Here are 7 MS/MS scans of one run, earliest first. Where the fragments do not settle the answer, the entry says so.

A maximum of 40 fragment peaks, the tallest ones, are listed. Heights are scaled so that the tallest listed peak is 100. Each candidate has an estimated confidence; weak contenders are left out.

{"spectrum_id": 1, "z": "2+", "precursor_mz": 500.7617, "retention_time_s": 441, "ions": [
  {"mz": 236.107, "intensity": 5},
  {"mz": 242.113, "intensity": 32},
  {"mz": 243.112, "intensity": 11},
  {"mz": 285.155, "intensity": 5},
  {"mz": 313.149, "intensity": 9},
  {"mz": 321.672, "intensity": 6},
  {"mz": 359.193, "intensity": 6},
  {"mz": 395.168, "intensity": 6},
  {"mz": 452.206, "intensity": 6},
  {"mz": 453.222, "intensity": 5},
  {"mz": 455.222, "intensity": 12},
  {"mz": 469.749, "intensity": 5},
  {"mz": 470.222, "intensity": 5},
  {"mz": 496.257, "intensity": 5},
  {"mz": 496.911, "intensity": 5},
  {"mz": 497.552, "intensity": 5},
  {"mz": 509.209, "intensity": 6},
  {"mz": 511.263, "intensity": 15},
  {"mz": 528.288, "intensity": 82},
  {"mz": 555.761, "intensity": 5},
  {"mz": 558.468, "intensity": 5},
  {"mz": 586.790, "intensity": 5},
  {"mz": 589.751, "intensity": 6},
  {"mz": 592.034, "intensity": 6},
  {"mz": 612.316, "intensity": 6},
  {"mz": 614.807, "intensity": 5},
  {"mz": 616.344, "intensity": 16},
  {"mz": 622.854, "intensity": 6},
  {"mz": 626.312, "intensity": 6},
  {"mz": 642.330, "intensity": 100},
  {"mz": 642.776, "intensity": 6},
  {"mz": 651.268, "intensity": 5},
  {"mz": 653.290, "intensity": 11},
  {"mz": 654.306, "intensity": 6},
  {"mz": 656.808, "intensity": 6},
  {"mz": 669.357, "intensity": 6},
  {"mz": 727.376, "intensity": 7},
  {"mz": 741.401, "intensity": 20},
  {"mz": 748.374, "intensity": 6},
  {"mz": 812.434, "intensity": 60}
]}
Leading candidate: TSAVNPQQR [99%]
Assignments:
642.330,y5
528.288,y4
812.434,y7
242.113,b3-H2O
741.401,y6
511.263,y4-NH3
455.222,b5-H2O
321.672,y5^2+
359.193,b4
285.155,AVN internal

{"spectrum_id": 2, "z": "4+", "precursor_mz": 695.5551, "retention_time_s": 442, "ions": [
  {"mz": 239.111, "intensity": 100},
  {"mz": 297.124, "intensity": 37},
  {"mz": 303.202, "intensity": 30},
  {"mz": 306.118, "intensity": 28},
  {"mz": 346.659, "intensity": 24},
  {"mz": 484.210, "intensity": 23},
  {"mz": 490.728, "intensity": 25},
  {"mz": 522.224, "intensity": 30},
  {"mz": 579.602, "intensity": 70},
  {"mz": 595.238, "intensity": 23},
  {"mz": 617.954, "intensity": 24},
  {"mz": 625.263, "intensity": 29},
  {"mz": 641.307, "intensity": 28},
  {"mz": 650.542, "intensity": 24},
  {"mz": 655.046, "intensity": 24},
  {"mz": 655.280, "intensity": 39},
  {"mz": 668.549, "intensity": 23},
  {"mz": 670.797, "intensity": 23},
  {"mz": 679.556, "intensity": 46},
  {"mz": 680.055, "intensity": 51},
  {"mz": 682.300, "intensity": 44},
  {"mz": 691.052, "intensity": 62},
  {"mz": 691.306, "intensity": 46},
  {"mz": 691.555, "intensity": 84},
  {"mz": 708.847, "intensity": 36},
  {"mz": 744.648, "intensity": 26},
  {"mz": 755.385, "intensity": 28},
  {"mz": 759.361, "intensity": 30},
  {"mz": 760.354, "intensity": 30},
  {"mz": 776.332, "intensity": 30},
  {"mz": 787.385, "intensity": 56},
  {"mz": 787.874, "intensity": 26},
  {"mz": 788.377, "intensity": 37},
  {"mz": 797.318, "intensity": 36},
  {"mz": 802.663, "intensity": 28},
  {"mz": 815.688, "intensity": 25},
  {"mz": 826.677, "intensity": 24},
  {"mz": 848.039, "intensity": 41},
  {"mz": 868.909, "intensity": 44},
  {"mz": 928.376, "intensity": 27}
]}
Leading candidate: THTGSGGGTGDDYGTHNTRGGGGM(ox)TGAVGK [90%]
Assignments:
239.111,b2
691.555,p-NH3^4+ isotope
579.602,y18^3+
691.052,p-H2O^4+
787.385,y17^2+
679.556,p-CH4SO^4+
691.306,p-NH3^4+
868.909,y18^2+
655.280,b8
303.202,y3
802.663,b26^3+
928.376,b11
617.954,y19^3+
484.210,b5

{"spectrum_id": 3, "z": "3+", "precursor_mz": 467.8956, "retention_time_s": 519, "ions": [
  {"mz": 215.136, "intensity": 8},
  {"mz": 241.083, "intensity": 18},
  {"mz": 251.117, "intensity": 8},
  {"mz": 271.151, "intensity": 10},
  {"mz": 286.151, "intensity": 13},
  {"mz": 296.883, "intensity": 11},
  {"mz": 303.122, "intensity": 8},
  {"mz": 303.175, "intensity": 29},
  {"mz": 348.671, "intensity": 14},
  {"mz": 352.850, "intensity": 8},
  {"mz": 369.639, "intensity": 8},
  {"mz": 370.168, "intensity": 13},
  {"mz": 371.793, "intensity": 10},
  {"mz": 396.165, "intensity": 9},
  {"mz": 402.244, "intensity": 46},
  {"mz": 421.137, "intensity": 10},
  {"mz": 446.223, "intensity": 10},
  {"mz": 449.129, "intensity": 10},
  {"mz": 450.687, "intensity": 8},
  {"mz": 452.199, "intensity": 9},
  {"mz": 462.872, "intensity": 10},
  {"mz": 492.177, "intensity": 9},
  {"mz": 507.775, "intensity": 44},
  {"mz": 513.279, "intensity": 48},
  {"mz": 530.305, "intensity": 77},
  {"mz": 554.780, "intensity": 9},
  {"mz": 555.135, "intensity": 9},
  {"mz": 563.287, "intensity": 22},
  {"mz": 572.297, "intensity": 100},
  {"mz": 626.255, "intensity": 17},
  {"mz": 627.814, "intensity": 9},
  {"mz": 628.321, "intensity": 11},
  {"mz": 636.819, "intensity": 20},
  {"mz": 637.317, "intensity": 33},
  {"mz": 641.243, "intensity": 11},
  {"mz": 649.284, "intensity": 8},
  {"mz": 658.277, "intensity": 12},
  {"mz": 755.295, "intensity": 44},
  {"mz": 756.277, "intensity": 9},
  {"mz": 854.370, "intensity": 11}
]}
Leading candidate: EEEDRNVQVQR [99%]
Assignments:
572.297,y9^2+
530.305,y4
513.279,y4-NH3
402.244,y3
507.775,y8^2+
755.295,b6-H2O
303.175,y2
563.287,y9-H2O^2+
636.819,y10^2+
241.083,b2-H2O
286.151,y2-NH3
628.321,y10-H2O^2+ isotope
854.370,b7-H2O
271.151,RN internal
627.814,y10-H2O^2+
756.277,b6-NH3

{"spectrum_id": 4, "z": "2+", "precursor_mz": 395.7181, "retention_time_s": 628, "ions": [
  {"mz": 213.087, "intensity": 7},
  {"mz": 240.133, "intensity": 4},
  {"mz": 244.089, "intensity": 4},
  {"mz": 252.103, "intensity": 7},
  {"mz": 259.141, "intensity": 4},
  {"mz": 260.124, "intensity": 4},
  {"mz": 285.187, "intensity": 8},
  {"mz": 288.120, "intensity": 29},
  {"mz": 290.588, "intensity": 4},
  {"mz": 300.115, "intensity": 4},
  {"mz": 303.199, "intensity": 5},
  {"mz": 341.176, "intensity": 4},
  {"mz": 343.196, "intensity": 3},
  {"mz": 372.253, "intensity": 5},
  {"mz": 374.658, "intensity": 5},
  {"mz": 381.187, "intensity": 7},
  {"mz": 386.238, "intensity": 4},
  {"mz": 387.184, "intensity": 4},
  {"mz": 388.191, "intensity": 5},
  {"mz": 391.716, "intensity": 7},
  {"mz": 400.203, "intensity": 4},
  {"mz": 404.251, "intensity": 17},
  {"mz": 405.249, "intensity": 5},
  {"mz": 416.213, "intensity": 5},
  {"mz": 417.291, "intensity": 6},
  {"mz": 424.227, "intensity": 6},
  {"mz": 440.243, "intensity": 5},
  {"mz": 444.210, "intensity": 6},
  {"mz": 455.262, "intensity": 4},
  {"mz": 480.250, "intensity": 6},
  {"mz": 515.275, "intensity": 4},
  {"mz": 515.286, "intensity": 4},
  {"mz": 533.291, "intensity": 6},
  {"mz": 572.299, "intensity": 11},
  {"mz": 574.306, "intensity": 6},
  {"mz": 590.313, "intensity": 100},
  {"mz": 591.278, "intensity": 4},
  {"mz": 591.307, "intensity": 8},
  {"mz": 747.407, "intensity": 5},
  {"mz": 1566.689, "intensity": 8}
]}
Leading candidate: SIGETVGK [99%]
Assignments:
590.313,y6
288.120,GET internal
404.251,y4
572.299,y6-H2O
533.291,y5
303.199,y3
387.184,b4
240.133,b3-H2O
386.238,y4-H2O
515.286,y5-H2O
343.196,y7-H2O^2+

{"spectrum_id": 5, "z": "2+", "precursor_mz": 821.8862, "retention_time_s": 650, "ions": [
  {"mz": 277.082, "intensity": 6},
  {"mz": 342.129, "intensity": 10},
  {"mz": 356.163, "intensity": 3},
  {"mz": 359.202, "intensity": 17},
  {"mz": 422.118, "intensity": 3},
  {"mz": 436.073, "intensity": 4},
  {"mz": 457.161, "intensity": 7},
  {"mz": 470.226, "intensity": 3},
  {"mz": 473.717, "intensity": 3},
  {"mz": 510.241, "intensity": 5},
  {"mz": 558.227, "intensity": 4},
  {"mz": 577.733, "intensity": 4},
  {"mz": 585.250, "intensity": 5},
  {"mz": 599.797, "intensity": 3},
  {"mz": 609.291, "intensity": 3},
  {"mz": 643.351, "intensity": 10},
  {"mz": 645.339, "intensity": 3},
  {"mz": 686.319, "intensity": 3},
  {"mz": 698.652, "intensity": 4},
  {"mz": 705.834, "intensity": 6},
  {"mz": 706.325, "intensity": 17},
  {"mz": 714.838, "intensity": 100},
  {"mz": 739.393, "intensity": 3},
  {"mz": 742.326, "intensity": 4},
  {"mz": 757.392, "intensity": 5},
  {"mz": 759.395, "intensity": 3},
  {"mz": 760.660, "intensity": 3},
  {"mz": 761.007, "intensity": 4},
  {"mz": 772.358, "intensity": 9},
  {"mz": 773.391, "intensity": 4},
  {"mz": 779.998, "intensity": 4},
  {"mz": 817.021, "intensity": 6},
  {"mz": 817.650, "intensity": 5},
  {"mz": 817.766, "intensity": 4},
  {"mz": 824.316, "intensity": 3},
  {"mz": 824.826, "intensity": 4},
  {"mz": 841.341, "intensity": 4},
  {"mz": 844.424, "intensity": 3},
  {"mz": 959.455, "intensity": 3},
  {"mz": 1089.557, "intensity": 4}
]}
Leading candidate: VDPDEKDSNGNLPSR [99%]
Assignments:
714.838,y13^2+
706.325,y13-NH3^2+
359.202,y3
342.129,PDE internal
643.351,y6
772.358,y14^2+
705.834,y13-H2O^2+
585.250,PDEKD internal
757.392,y7
577.733,b11-NH3^2+
599.797,y11-H2O^2+
844.424,y8
739.393,y7-H2O
470.226,PDEK internal
959.455,y9

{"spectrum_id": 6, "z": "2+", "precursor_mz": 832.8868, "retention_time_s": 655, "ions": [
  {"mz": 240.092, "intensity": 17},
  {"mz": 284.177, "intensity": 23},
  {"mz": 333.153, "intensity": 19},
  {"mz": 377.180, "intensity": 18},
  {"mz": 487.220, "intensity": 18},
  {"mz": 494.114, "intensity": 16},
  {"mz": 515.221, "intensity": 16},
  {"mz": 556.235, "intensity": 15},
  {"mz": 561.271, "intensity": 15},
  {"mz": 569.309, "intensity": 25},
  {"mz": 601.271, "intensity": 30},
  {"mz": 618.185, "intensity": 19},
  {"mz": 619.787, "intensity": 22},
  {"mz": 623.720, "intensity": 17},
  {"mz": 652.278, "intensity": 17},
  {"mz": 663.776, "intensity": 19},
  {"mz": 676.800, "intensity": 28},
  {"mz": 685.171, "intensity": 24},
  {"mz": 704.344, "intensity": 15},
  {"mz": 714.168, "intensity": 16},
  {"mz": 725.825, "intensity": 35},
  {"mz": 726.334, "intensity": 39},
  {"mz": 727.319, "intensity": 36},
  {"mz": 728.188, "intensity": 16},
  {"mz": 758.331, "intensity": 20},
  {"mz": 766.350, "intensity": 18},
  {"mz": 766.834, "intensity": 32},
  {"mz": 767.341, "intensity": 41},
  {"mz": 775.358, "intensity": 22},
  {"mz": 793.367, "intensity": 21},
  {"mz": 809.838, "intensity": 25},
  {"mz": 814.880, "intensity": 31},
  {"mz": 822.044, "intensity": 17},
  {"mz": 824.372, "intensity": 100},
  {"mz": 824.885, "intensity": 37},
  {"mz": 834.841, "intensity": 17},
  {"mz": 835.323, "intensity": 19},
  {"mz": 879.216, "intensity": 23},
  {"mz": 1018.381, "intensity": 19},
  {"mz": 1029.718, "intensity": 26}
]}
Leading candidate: QETQPGKEHAMNPTP [30%]
Assignments:
824.372,p-NH3^2+
767.341,y7
766.834,b14-NH3^2+
775.358,b14^2+
487.220,b4
766.350,b14-H2O^2+
704.344,y13^2+

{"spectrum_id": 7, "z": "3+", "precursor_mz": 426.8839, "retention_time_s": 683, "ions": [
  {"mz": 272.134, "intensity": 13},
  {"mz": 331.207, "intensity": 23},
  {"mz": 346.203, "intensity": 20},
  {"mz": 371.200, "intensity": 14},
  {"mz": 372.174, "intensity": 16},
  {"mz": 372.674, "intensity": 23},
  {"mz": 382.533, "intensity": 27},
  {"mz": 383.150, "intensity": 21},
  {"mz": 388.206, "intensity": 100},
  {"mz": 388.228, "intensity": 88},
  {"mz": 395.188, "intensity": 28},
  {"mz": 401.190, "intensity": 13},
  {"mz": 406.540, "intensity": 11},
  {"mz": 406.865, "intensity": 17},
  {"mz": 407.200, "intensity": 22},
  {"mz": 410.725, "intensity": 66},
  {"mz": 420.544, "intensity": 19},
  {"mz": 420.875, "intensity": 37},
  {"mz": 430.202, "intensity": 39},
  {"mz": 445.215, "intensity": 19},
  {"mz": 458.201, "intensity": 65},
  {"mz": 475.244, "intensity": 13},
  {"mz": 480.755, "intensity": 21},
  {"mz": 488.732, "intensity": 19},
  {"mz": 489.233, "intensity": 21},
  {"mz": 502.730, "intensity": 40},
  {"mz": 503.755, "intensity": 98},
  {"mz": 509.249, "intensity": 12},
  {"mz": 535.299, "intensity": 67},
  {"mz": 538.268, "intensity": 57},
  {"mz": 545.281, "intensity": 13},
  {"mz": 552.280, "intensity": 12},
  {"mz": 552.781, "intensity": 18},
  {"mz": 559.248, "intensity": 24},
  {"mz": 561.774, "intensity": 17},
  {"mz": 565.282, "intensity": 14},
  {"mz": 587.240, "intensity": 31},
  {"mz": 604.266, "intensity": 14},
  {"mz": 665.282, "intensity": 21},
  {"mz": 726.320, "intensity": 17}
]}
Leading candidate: DRGEERFGGVR selected as M+1 [99%]
Assignments:
388.206,y10^3+
503.755,y9^2+
388.228,y4
535.299,y5
410.725,y7^2+
458.201,b4
502.730,b9^2+
430.202,a4
420.875,p-NH3^3+
587.240,b5
559.248,a5
372.674,b6^2+ isotope
331.207,y3
346.203,y6^2+
420.544,p-H2O^3+
726.320,b6-NH3
372.174,b6^2+
371.200,y4-NH3
272.134,b2
475.244,y8^2+

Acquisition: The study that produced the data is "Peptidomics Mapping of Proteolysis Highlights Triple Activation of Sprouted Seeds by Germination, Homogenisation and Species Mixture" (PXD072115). Endogenous peptides loaded on EvoTips; EvoSep One 30 samples-per-day method on a C18 Endurance column (15 cm), 44 min gradient; timsTOF Pro positive mode with TIMS and PASEF data-dependent acquisition, m/z 100-1700. Source instrument: timsTOF Pro.